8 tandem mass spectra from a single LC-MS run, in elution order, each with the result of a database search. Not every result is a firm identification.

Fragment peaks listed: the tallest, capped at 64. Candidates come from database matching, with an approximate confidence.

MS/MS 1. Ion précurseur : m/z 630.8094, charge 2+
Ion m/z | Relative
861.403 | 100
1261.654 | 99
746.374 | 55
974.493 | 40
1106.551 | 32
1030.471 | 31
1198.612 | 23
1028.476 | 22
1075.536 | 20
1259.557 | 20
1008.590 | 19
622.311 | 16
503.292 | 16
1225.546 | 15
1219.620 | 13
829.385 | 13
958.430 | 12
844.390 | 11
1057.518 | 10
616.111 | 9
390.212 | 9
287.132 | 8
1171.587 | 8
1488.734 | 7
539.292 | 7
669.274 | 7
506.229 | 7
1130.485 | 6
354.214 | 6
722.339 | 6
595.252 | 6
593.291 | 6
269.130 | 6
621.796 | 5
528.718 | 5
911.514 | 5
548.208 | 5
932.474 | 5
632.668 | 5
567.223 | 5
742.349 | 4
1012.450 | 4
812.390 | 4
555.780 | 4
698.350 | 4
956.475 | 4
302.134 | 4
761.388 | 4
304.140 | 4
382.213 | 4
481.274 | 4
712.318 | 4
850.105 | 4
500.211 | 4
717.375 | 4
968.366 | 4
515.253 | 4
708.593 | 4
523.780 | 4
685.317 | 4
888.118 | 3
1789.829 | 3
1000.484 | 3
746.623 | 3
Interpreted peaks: 390.212 -> y3+ +TNR, 503.292 -> y4+ +L, 746.374 -> y6+ +NQ(deam), 861.403 -> y7+ +D, 974.493 -> y8+ +L, 1075.536 -> y9+ +T, 287.132 -> b3+ +ANT, 515.253 -> b5+ +LD, 844.390 -> y7-NH3+, 956.475 -> y8-H2O+, 1057.518 -> y9-H2O+, 1171.587 -> y10-H2O+, 382.213 -> b4-H2O+, 621.796 -> p-H2O++, 622.311 -> p-NH3++
Peptide: ANTLDNQ(deam)LTNR (tentative, 50%); alternatively ANTLDN(deam)QLTNR (tentative, 50%)
Positional isomers that this scan does not fully resolve.
Observed mass: 1259.604 Da

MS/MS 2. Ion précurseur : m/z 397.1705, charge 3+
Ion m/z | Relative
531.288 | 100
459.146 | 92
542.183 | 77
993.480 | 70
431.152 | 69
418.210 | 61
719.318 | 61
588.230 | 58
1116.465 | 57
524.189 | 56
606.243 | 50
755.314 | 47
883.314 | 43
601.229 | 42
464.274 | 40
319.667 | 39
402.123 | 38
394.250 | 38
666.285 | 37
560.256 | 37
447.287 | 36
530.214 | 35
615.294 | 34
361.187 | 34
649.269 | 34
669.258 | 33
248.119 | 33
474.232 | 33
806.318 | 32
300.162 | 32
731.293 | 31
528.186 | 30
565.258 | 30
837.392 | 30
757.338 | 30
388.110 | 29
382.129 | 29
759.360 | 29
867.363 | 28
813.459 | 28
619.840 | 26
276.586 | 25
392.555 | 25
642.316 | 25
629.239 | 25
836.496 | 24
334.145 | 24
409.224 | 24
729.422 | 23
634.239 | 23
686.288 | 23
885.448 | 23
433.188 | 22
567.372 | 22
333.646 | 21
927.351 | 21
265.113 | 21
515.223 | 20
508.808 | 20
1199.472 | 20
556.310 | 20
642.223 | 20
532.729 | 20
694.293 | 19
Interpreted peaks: 361.187 -> y3+ +DAR, 418.210 -> y4+ +G, 531.288 -> y5+ +L, 755.314 -> y7+ +AE(al), 666.285 -> y6-H2O+, 333.646 -> y6-H2O++, 515.223 -> y9-H2O++
Peptide: AAYEAELGDAR, carrying an aluminium ion in place of three protons (+23.958 Da) at an undetermined site (tentative, 40%)
Observed mass: 1188.490 Da

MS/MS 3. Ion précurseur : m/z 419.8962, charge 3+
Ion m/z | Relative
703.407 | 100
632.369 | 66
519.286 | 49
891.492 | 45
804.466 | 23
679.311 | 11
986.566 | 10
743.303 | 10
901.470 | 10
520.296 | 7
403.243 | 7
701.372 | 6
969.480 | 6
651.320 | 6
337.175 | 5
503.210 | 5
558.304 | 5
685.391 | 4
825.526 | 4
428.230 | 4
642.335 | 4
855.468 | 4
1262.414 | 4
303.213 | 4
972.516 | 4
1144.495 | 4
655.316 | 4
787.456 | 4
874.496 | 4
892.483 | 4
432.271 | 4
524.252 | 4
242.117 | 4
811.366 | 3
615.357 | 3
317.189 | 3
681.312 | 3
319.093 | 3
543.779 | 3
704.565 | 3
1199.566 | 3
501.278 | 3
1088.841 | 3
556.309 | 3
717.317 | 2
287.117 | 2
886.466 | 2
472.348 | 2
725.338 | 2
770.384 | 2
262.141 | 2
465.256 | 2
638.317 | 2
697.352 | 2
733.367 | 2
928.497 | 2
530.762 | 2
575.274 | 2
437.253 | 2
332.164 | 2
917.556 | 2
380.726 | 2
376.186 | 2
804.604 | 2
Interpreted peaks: 303.213 -> y2+ +KR, 519.286 -> y4+ +SE, 632.369 -> y5+ +L, 703.407 -> y6+ +A, 891.492 -> y8+ +ST, 501.278 -> y4-H2O+, 685.391 -> y6-H2O+, 986.566 -> y9-H2O+
Peptide: E(-h2o)AALSTALSEKR (tentative, 50%); alternatively EAALS(-h2o)TALSEKR (doubtful, 30%)
Positional isomers that this scan does not fully resolve.
Observed mass: 1256.667 Da

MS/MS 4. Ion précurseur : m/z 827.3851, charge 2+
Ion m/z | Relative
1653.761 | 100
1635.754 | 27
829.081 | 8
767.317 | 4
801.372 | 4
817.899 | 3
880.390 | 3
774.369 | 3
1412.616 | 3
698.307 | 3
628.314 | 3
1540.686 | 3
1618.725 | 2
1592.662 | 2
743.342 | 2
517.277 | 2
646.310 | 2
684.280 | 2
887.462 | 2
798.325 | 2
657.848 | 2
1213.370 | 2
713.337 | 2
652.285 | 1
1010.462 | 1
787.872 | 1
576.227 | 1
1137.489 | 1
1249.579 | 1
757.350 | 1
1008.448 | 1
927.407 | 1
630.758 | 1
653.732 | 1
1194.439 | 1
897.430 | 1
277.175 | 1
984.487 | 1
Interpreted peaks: 517.277 -> y4+, 646.310 -> y5+ +E, 774.369 -> y6+ +Q, 887.462 -> y7+ +L, 1412.616 -> y11+, 1540.686 -> y12+ +Q, 652.285 -> b5+, 767.317 -> b6+ +D, 880.390 -> b7+ +L, 1008.448 -> b8+ +Q, 1137.489 -> b9+ +E, 628.314 -> y5-H2O+, 757.350 -> y6-NH3+, 984.487 -> y8-H2O+, 698.307 -> y11-NH3++, 1653.761 -> p+
Peptide: LQEKEDLQELNDR with an aluminium ion in place of three protons (+23.958 Da) (unlocalised) (fairly confident, 90%)
Observed mass: 1652.756 Da

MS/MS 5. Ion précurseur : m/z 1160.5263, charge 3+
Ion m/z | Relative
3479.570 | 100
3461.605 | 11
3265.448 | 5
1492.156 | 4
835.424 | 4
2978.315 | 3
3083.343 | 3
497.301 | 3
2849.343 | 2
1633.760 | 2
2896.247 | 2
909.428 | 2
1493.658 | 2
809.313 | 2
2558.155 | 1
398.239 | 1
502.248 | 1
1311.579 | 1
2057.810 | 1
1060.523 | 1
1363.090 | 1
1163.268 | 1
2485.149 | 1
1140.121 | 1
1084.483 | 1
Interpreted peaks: 502.248 -> y4+, 2896.247 -> y29+, 1492.156 -> y30++ +S, 1633.760 -> y33++ +ALV, 398.239 -> b4+, 497.301 -> b5+ +V, 2849.343 -> b30+, 2978.315 -> b31+ +E, 1084.483 -> b11-NH3+, 3479.570 -> p+
Peptide: NVALVSGDTEN(deam)AKGQGEQGSTGGTNISSTSEPKEE (doubtful, 30%); alternatively NVALVSGDTENAKGQGEQGSTGGTN(deam)ISSTSEPKEE (doubtful, 15%)
Positional isomers that this scan does not fully resolve.
Observed mass: 3478.557 Da

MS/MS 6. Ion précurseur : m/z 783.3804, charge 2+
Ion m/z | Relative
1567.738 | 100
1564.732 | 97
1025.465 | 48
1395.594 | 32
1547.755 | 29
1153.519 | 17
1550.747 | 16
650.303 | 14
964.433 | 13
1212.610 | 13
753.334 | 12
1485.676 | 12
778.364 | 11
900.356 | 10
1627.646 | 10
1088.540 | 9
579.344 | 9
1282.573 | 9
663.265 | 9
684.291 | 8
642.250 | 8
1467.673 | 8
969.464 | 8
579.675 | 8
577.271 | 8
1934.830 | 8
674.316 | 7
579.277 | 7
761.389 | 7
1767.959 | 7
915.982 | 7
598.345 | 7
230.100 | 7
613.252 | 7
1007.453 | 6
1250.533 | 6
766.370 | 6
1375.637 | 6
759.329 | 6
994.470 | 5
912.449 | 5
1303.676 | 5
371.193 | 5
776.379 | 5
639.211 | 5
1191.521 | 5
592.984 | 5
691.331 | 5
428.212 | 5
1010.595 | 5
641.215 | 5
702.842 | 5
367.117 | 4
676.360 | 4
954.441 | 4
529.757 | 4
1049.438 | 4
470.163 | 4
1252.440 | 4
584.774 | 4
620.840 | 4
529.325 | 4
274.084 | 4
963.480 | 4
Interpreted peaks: no ion series assigned
Peptide: no confident match
Observed mass: 1564.746 Da

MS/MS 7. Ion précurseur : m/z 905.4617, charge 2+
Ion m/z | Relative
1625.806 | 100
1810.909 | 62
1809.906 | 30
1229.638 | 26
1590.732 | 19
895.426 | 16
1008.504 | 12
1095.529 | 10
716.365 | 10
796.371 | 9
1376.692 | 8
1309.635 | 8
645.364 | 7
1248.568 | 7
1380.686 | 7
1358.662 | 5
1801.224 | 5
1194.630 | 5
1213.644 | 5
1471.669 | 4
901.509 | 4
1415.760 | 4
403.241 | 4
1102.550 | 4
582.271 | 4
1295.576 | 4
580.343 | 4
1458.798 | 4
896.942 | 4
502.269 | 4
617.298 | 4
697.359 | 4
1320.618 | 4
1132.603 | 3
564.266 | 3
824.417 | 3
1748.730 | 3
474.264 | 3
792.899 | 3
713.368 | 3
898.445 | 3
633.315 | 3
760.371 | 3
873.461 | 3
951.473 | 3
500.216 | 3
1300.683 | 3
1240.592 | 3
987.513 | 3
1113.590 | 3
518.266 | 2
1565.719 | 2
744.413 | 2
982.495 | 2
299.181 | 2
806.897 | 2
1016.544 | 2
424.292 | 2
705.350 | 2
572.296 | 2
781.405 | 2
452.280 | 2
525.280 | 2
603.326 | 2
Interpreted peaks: 645.364 -> y5+, 760.371 -> y6+ +D, 873.461 -> y7+ +L, 987.513 -> y8+ +N, 1102.550 -> y9+ +N(deam), 1358.662 -> y11+ +QQ, 1625.806 -> y14+ +PAV, 452.280 -> b5+, 580.343 -> b6+ +Q, 424.292 -> a5+, 896.942 -> p-NH3++
Peptide: ALPAVQQN(deam)NLDEDLIR (fairly confident, 90%); alternatively ALPAVQQNN(deam)LDEDLIR (doubtful, 5%)
Positional isomers that this scan does not fully resolve.
Modifications: deamidation on N8
Monoisotopic mass: 1808.9268 Da
Mass error: -9.9 ppm
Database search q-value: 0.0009
Observed mass: 1808.909 Da

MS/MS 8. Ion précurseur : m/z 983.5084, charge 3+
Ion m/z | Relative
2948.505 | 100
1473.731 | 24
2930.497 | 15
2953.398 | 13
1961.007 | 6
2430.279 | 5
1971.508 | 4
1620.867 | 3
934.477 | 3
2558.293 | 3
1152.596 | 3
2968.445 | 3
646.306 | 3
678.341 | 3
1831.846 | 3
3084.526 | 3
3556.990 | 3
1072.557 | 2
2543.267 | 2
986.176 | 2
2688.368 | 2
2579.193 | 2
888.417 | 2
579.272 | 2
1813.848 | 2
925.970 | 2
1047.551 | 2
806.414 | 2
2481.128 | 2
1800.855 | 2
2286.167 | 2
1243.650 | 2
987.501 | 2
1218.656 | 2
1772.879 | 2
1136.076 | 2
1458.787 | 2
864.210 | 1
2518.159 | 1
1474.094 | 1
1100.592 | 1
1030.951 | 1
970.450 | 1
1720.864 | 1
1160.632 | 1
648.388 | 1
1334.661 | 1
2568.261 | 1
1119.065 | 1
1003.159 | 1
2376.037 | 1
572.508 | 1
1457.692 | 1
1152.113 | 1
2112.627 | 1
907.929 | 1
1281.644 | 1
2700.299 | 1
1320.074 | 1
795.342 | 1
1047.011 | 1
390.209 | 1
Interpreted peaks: 579.272 -> y5+, 678.341 -> y6+ +V, 806.414 -> y7+ +Q, 934.477 -> y8+ +Q, 1047.551 -> y9+ +L, 1160.632 -> y10+ +L, 1720.864 -> y14+, 1152.113 -> y19++, 2688.368 -> y22+ +EQQ, 390.209 -> b3+ +FLE, 888.417 -> b7+, 987.501 -> b8+ +V, 1100.592 -> b9+ +L, 1136.076 -> b18++, 1473.731 -> y12-H2O+, 2286.167 -> y19-NH3+, 970.450 -> b8-NH3+, 2568.261 -> b21-H2O+
Peptide: FLEQQNQVLQTKW(ox)ELLQQVDTSTR (leaning, 70%)
Observed mass: 2947.503 Da

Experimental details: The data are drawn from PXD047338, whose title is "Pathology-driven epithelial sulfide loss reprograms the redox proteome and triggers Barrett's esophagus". This sample is of Homo sapiens origin. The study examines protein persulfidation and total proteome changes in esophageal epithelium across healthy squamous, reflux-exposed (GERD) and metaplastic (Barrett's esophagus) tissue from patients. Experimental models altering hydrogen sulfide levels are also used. The sample: material: esophageal biopsy. The proteins had been digested by trypsin. For these measurements the instrument was timsTOF Pro 2.